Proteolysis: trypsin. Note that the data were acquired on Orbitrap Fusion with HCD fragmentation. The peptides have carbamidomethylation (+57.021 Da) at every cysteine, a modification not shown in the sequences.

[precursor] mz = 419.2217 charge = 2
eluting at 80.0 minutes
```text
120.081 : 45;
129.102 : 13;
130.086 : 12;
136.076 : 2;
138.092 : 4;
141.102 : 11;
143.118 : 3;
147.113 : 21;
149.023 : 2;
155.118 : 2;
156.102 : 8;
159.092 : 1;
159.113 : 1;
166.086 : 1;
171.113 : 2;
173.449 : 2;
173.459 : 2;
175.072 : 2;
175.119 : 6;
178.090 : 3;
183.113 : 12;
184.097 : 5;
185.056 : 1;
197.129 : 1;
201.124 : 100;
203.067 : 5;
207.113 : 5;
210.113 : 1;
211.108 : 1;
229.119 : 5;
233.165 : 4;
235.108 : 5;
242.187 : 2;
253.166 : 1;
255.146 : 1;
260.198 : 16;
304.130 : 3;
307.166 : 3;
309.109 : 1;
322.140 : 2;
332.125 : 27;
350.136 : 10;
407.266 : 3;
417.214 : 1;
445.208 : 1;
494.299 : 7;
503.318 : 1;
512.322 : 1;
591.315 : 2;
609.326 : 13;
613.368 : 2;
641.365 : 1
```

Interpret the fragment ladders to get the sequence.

For precursor m/z 419.2217 and charge 2+: neutral mass 836.429 Da.

y ladder, read from the C-terminal end, beginning with water plus a proton (19.018):
y1 147.113: +128.095 = K
y2 260.198: +113.085 = L/I
y3 407.266: +147.068 = F
y4 494.299: +87.033 = S
y5 609.326: +115.027 = D
Spacing between the final y ion and MH+: 228.11 = a gap, perhaps D + L/I, or E + V, or M + P

The steps fix {228.11}DSFLK, where a mass stands for residues that they leave open. Leu and Ile weigh the same, so both are written L.

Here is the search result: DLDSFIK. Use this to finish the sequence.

DL accounts for the 228.11 gap (calc. 228.111).
The peptide's calculated mass is 836.428 Da.

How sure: very high, 99%
Matched peaks: [(120.081, "imm(F)"), (129.102, "y1-H2O"), (130.086, "y1-NH3"), (147.113, "y1"), (175.072, "int DS-CO"), (185.056, "int DS-H2O"), (201.124, "a2"), (203.067, "int DS"), (207.113, "int SF-CO"), (211.108, "b2-H2O"), (229.119, "b2"), (235.108, "int SF"), (242.187, "y2-H2O"), (260.198, "y2"), (332.125, "int DSF-H2O"), (350.136, "int DSF"), (407.266, "y3"), (494.299, "y4"), (591.315, "y5-H2O"), (609.326, "y5")]